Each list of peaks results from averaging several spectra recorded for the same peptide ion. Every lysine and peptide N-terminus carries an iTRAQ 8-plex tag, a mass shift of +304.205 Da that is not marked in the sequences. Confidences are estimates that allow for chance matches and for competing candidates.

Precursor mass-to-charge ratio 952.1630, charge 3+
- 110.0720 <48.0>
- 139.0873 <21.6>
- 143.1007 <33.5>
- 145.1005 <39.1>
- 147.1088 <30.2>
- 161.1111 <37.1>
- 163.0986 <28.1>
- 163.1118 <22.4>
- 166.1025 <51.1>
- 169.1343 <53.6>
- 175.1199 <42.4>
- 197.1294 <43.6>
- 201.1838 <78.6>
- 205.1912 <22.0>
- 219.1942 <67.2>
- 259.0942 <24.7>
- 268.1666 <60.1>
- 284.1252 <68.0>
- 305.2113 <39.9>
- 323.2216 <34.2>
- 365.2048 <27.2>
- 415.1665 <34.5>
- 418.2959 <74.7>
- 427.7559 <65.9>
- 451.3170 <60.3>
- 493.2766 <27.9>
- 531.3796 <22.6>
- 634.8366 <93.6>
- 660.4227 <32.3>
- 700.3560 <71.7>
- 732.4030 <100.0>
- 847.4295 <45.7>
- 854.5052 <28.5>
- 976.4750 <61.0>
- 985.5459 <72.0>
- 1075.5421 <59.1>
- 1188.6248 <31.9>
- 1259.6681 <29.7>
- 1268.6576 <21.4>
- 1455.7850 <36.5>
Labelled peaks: y1 +R = 175.12, y7 = 732.40, y8 +N[Deamidated] = 847.43, y9 +E = 976.48, y10 +V = 1075.54, y11 +I = 1188.62, y12 +A = 1259.67, y14 +PV = 1455.79, b1 +L = 418.30, b2 +I = 531.38, b3 +E = 660.42, b5 +HG = 854.51, b5++ = 427.76, b6 +M = 985.55, b6++ = 493.28, b9 +PGE = 1268.66, b9++ = 634.84, b10++ +M = 700.36, internal-PV-CO = 169.13, internal-PV = 197.13, internal-PVA = 268.17, internal-PGE = 284.13, internal-MPGE = 415.17, Imm-H = 110.07, intact tag = 305.21
Rank 1: LIEHGMPGEMPVAIVEN[Deamidated]GTAVTQR
Reliability: confident
Formula: C116[13C]7H204N33[15N]O39S2 | Monoisotopic mass: 2853.4672 Da | Matched intensity: 69% | Bonds covered: 14 of 23 | Taxon: Escherichia coli | Order not fixed by the main ion series: H4-G5, P7-E9, P11-V12, G18-Q23

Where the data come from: Sample origin: Escherichia coli. Method used for fragmentation: HCD.